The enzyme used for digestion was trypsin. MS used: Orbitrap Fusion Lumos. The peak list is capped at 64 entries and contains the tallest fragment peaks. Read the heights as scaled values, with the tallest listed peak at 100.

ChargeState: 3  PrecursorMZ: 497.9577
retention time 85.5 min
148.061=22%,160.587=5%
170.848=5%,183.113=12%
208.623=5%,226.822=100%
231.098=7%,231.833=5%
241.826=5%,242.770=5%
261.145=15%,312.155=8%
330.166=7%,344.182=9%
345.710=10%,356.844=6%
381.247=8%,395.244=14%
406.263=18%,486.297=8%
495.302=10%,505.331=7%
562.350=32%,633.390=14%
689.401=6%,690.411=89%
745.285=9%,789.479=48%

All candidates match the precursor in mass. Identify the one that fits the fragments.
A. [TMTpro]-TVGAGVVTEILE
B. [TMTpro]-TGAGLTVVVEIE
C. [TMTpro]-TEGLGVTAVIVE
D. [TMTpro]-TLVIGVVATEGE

A, that is, [TMTpro]-TVGAGVVTEILE.

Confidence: 99%
Matched peaks: 148.061 (y1) | 261.145 (y2) | 406.263 (b1) | 505.331 (b2) | 562.350 (b3) | 633.390 (b4) | 690.411 (b5) | 789.479 (b6) | 231.098 (internal TE) | 312.155 (internal VTE-H2O) | 330.166 (internal VTE) | 344.182 (internal TEI)